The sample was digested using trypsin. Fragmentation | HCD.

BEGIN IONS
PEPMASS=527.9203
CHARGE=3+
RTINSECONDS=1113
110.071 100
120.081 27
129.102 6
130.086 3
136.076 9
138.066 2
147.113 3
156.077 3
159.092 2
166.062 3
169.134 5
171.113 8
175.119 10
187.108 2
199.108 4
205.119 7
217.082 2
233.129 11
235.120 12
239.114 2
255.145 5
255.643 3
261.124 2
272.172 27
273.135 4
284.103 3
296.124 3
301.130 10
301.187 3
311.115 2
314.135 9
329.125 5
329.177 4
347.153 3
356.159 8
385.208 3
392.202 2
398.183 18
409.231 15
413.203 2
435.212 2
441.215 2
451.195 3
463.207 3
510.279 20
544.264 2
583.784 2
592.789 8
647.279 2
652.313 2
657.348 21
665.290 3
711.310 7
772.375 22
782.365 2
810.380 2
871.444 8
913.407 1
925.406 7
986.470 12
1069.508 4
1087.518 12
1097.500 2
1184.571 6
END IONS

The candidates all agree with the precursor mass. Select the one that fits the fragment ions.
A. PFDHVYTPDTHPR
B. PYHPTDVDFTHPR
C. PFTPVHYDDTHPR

PYHPTDVDFTHPR, choice B. The counts of b and y ions that match are 7 for A, 22 for B and 6 for C.

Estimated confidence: almost certain
Interpreted peaks:
- 175.119: y1 +R
- 272.172: y2 +P
- 409.231: y3 +H
- 205.119: y3 2+
- 510.279: y4 +T
- 255.643: y4 2+
- 657.348: y5 +F
- 329.177: y5 2+
- 772.375: y6 +D
- 871.444: y7 +V
- 986.470: y8 +D
- 1087.518: y9 +T
- 544.264: y9 2+
- 1184.571: y10 +P
- 592.789: y10 2+
- 441.215: y11 3+ +H
- 261.124: b2 +PY
- 398.183: b3 +H
- 711.310: b6 +PTD
- 356.159: b6 2+
- 810.380: b7 +V
- 925.406: b8 +D
- 463.207: b8 2+
- 255.145: y2-NH3
- 392.202: y3-NH3
- 1069.508: y9-H2O
- 583.784: y10-H2O 2+
- 652.313: y11-H2O 2+
- 239.114: b4-H2O 2+
- 347.153: b6-H2O 2+
- 233.129: a2
- 171.113: internal-PT-CO
- 199.108: internal-PT
- 217.082: internal-TD
- 235.120: internal-HP
- 273.135: internal-YH-CO
- 296.124: internal-PTD-H2O
- 301.130: internal-YH
- 314.135: internal-PTD
- 413.203: internal-PTDV
- 451.195: internal-HPTD
- 110.071: imm H
- 120.081: imm F
- 136.076: imm Y